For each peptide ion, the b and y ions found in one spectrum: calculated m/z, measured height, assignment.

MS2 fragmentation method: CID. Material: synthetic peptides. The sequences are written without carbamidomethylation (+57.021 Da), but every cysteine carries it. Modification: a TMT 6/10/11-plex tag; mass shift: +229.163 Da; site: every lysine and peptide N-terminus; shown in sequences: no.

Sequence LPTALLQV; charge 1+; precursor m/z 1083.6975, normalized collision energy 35
966.619 = 95 (b7)
838.560 = 100 (b6)
741.451 = 43 (y7)
725.476 = 77 (b5)
612.392 = 31 (b4)
541.355 = 8 (b3)
343.254 = 12 (b1)

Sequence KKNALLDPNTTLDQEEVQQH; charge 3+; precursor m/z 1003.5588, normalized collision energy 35
1538.708 = 16 (y13)
1470.961 = 10 (b7)
1427.300 = 6 (b19++)
1363.271 = 8 (b18++)
1355.934 = 2 (b6)
1299.241 = 10 (b17++)
1249.707 = 5 (b16++)
1242.850 = 1 (b5)
1185.186 = 2 (b15++)
1120.665 = 2 (b14++)
1056.635 = 9 (b13++)
1012.433 = 1 (y8)
942.580 = 2 (b11++)
897.406 = 2 (y7)
841.532 = 1 (b9++)
827.371 = 1 (y14++)
784.511 = 1 (b8++)
735.984 = 100 (b7++)
678.471 = 4 (b6++)
621.929 = 6 (b5++)
565.387 = 2 (b4++)
529.868 = 2 (b3++)

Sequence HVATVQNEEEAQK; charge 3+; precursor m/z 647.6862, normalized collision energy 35
1237.637 = 1 (b9)
1108.595 = 3 (b8)
1076.542 = 4 (y7)
979.552 = 3 (b7)
962.499 = 3 (y6)
865.509 = 10 (b6)
833.457 = 17 (y5)
783.391 = 47 (b12++)
738.381 = 4 (y11++)
737.451 = 9 (b5)
719.362 = 66 (b11++)
704.414 = 25 (y4)
702.862 = 1 (y10++)
683.844 = 100 (b10++)
619.322 = 40 (b9++)
602.804 = 8 (y8++)
575.371 = 40 (y3)
554.801 = 47 (b8++)
538.775 = 6 (y7++)
537.335 = 4 (b3)
504.334 = 57 (y2)
490.280 = 13 (b7++)
481.753 = 2 (y6++)
466.298 = 3 (b2)
433.258 = 10 (b6++)
417.232 = 1 (y5++)
376.276 = 45 (y1)
369.229 = 2 (b5++)
367.229 = 2 (b1)
252.671 = 1 (y2++)

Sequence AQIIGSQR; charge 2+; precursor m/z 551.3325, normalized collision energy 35
927.546 = 47 (b7)
801.458 = 62 (y7)
799.488 = 34 (b6)
712.456 = 44 (b5)
673.399 = 31 (y6)
655.434 = 100 (b4)
560.315 = 33 (y5)
447.231 = 39 (y4)
429.266 = 59 (b2)
401.233 = 13 (y7++)
390.210 = 5 (y3)
337.203 = 3 (y6++)
303.178 = 3 (y2)
301.207 = 36 (b1)
280.661 = 3 (y5++)
175.119 = 28 (y1)

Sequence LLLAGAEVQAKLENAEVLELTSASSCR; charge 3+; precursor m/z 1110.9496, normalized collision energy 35
1980.189 = 2 (b15)
1795.109 = 1 (b13)
1778.859 = 15 (y16)
1665.775 = 22 (y15)
1578.865 = 14 (b26++)
1552.983 = 5 (b11)
1536.732 = 30 (y14)
1494.797 = 83 (y26++)
1455.334 = 7 (b24++)
1438.255 = 45 (y25++)
1422.689 = 20 (y13)
1411.818 = 5 (b23++)
1381.713 = 100 (y24++)
1376.299 = 2 (b22++)
1351.652 = 19 (y12)
1346.195 = 36 (y23++)
1332.783 = 13 (b21++)
1317.684 = 19 (y22++)
1282.259 = 41 (b20++)
1225.717 = 63 (b19++)
1222.610 = 29 (y11)
1217.644 = 39 (y20++)
1195.725 = 8 (b10)
1168.110 = 16 (y19++)
1161.196 = 35 (b18++)
1124.688 = 19 (b9)
1123.541 = 26 (y10)
1104.081 = 3 (y18++)
1068.562 = 25 (y17++)
1055.120 = 80 (b16++)
1010.457 = 22 (y9)
996.629 = 21 (b8)
990.598 = 19 (b15++)
955.080 = 41 (b14++)
897.561 = 69 (b7)
889.933 = 3 (y16++)
881.415 = 28 (y8)
833.391 = 25 (y15++)
776.995 = 39 (b11++)
768.518 = 35 (b6)
697.481 = 14 (b5)
667.283 = 13 (y6)
640.460 = 26 (b4)
580.251 = 6 (y5)
569.422 = 37 (b3)
509.214 = 6 (y4)
456.338 = 34 (b2)
422.182 = 4 (y3)
343.254 = 11 (b1)